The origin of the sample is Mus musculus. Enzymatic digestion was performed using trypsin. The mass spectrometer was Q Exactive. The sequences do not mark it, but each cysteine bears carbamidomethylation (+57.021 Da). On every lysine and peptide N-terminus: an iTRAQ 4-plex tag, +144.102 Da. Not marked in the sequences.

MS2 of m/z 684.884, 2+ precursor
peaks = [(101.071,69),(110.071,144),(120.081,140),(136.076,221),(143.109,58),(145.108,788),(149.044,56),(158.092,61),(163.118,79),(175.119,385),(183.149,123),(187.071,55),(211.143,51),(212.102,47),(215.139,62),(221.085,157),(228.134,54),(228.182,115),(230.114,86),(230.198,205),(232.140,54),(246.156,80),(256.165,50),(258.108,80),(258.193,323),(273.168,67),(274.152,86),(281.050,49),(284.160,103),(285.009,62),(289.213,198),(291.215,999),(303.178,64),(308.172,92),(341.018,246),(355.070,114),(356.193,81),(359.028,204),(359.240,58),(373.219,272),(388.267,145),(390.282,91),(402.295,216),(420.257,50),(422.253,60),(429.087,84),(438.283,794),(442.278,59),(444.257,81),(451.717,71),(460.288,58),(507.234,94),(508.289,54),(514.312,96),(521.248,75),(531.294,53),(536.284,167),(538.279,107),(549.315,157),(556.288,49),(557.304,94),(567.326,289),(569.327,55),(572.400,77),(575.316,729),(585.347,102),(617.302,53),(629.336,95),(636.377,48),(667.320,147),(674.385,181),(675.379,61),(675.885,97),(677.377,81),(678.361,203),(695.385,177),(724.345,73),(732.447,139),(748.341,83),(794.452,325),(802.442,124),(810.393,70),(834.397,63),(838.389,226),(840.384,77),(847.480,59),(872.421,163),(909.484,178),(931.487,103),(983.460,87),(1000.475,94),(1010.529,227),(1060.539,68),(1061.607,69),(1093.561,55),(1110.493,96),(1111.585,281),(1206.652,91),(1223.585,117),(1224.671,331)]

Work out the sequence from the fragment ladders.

A neutral mass of 1367.753 Da follows from the precursor at m/z 684.884 with charge 2+.

With water plus a proton (19.018) as the starting point, the y ladder from the C-terminus reads:
y1 291.215: +272.197 = K(+144.10)
y2 438.283: +147.068 = F
y3 567.326: +129.043 = E
y4 695.385: +128.059 = Q
y5 794.452: +99.067 = V
y6 909.484: +115.032 = D
y7 1010.529: +101.045 = T
y8 1111.585: +101.056 = T
From the last y ion up to MH+: 257.18 = L/I with the terminal +144.10

b ions read from the N-terminal end; the starting point is a proton (1.007):
b1 258.193: +257.186 = L/I with the terminal +144.10
b2 359.240: +101.047 = T
b3 460.288: +101.048 = T
b4 575.316: +115.028 = D
b5 674.385: +99.069 = V
b6 802.442: +128.057 = Q
b7 931.487: +129.045 = E
MH+ less water exceeds the last b ion by 419.26, corresponding to a gap (could be F + K(+144.10), in either order)

LTTDVQEFK is the matched peptide, and its calculated mass is 1367.754 Da. The masses do not tell L from I, so that choice is not read from the ladders.

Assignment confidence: 99%
Annotated peaks:
* 101.071 = imm Q
* 120.081 = imm F
* 145.108 = cleaved tag
* 228.134 = internal VQ
* 230.114 = internal QE-CO
* 230.198 = a1
* 258.108 = internal QE
* 258.193 = b1
* 291.215 = y1
* 359.240 = b2
* 438.283 = y2
* 442.278 = b3-H2O
* 460.288 = b3
* 549.315 = y3-H2O
* 556.288 = y8++
* 557.304 = b4-H2O
* 567.326 = y3
* 575.316 = b4
* 674.385 = b5
* 675.885 = prec-H2O++
* 677.377 = y4-H2O
* 678.361 = y4-NH3
* 695.385 = y4
* 794.452 = y5
* 802.442 = b6
* 909.484 = y6
* 931.487 = b7
* 1010.529 = y7
* 1060.539 = b8-H2O
* 1093.561 = y8-H2O
* 1111.585 = y8